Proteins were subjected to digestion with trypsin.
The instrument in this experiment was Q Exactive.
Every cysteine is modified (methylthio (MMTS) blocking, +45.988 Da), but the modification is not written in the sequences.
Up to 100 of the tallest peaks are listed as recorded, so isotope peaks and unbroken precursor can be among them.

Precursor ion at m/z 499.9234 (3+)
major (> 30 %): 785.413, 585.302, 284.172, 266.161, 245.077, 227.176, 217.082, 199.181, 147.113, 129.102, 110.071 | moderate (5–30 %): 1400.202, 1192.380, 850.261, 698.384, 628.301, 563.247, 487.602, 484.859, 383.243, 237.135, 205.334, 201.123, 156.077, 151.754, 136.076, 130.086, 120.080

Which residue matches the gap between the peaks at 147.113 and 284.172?
Between the peaks lies a gap of 137.059, matching histidine (H), for which the residue mass is 137.059.

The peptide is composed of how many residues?
Peptide length = 13 residues.

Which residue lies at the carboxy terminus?
That is lysine (K).

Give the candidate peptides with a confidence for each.
LLDENQSISDVHK
How sure: high
Also possible: n/a

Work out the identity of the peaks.
199.181 a2 | 110.071 H immonium | 585.302 y5 | 284.172 y2 | 129.102 y1-H2O | 245.077 int(DE) | 785.413 y7 | 147.113 y1 | 266.161 y2-H2O | 217.082 int(DE-CO) | 227.176 b2 | 698.384 y6 | 383.243 y3 | 237.135 int(VH) | 130.086 y1-NH3 | 201.123 int(SI)

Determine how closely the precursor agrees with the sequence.
The theoretical m/z is 499.9230, which gives an error of +0.9 ppm.

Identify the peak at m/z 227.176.
The peak at m/z 227.176 is assigned to b2, which represents the first 2 residues (LL), charge 1+.